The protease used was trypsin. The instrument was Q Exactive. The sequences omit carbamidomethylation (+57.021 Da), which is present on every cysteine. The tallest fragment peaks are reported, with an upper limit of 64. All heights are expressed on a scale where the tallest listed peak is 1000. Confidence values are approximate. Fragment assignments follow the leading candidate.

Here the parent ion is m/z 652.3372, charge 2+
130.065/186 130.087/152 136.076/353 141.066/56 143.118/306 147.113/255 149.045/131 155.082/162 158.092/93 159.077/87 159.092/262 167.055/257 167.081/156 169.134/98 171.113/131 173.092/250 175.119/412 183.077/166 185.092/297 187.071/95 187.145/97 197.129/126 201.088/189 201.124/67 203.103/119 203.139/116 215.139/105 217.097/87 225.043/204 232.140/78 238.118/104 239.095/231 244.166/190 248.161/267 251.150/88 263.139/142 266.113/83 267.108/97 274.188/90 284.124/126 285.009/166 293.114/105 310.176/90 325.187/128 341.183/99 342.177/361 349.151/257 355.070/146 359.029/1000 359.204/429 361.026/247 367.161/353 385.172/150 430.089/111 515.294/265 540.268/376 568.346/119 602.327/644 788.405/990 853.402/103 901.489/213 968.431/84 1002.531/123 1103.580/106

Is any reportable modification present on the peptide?
Nope.

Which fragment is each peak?
158.092 y1-NH3, 159.092 imm(W), 173.092 a2, 175.119 y1, 183.077 b2-H2O, 201.088 b2, 284.124 b3-H2O, 341.183 SGVP internal, 342.177 y3-NH3, 359.204 y3, 385.172 b4-H2O, 515.294 y5, 602.327 y6, 788.405 y7, 901.489 y8, 1002.531 y9, 1103.580 y10

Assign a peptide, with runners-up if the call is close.
EATTLWSGVPSR
ID confidence: secure, 99%

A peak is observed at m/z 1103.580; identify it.
m/z 1103.580, ion y10, the last 10 residues (TTLWSGVPSR), charge 1+.

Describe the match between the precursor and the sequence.
The computed m/z is 652.3357; the error is therefore +2.3 ppm.

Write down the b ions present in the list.
b2.